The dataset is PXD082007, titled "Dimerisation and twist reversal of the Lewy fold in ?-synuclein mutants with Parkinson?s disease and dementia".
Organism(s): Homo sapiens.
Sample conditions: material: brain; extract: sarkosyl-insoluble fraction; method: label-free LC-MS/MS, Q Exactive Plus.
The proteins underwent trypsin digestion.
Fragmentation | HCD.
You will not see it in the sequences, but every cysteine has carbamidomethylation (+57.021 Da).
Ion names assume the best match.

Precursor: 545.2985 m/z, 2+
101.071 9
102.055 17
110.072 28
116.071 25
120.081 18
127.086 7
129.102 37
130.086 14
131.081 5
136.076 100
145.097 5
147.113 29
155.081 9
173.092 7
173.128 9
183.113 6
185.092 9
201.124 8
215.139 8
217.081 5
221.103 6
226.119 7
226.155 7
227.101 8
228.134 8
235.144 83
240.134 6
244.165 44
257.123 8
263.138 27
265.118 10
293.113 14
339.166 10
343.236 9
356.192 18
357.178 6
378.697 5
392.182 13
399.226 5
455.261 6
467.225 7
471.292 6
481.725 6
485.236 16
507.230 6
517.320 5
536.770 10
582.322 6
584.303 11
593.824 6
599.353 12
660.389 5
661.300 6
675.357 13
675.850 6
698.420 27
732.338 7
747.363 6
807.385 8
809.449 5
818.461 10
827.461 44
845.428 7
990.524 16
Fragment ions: 147.113 (y1), 244.165 (y2), 343.236 (y3), 471.292 (y4), 599.353 (y5), 698.420 (y6), 827.461 (y7), 990.524 (y8), 263.138 (b2), 392.182 (b3), 747.363 (b6), 129.102 (y1-H2O), 130.086 (y1-NH3), 226.155 (y2-H2O), 582.322 (y5-NH3), 809.449 (y7-H2O), 235.144 (a2), 228.134 (VQ internal), 257.123 (QQ internal), 265.118 (YE-CO internal), 293.113 (YE internal), 339.166 (EVQ-H2O internal), 356.192 (VQQ internal), 357.178 (EVQ internal), 455.261 (VQQV internal), 485.236 (EVQQ internal), 101.071 (imm(Q)), 102.055 (imm(E)), 136.076 (imm(Y))
Top hit: VYEVQQVPK (confidence 99%)
Chemical formula: C50H80N12O15
Theoretical neutral mass: 1088.5866 Da
Precursor mass error: -3.8 ppm
Share of listed intensity explained: 67%
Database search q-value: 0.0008
Protein match: Protein angel homolog 2 (ANGEL2, Q5VTE6)
Protein positions: 408-416
Species: Homo sapiens
Termini: one end was not made by the enzyme
Order not shown by the fragments: none